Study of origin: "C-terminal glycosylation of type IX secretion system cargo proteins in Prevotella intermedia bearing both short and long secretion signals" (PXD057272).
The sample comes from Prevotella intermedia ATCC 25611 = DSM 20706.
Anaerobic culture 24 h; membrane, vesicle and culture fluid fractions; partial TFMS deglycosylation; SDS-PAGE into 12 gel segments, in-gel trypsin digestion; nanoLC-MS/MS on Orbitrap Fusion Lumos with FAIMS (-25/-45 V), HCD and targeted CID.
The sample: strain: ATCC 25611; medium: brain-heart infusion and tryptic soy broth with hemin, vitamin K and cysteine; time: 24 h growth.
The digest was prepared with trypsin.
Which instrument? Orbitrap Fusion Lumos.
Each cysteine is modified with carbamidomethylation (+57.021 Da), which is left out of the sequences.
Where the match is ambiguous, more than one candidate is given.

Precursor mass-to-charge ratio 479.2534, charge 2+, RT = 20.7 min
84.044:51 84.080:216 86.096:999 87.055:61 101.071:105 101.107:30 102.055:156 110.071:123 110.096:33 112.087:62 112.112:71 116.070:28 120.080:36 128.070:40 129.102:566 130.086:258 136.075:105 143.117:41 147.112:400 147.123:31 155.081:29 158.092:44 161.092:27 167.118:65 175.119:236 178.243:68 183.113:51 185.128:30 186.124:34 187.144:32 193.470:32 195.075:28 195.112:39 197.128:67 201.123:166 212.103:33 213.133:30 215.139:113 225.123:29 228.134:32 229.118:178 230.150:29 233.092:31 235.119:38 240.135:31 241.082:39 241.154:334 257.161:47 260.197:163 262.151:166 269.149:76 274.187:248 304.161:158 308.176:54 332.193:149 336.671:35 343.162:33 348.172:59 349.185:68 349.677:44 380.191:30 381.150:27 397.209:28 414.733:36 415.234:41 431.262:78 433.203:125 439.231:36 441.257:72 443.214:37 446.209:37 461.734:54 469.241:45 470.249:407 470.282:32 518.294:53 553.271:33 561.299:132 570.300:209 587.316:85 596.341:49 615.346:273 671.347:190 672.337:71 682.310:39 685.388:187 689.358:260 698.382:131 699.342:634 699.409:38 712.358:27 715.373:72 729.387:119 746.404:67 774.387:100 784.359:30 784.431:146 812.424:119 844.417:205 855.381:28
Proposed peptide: IDNPSVGQK
Estimated probability: 0.99
Monoisotopic mass: 956.4927 Da
Mass error: -0.5 ppm
Matched intensity: 41%
Bonds covered: 7 of 8
Protein match: Adhesin (CLI71_02505, A0A2A6EHL9)
Location: 254-262
Residues whose order the peaks leave open: G7-Q8
Explained peaks: {"imm Q-NH3": 84.04, "imm K-NH3": 84.08, "imm L/I": 86.10, "imm N": 87.06, "imm Q": 101.07, "imm K": 101.11, "y1-H2O": 129.10, "y1-NH3": 130.09, "y1": 147.11, "a2": 201.12, "b2": 229.12, "y2-H2O": 257.16, "y6^2+": 308.18, "y3": 332.19, "b3": 343.16, "y4": 431.26, "PSVGQ internal": 469.24, "prec-H2O^2+": 470.25, "y5": 518.29, "y6": 615.35, "y7-NH3": 712.36, "y7": 729.39, "y8": 844.42}
Looks chimeric with: RLGNEEIK (2+), giving y2 260.20, b4 441.26, b5 570.30, b6 699.34, b7 812.42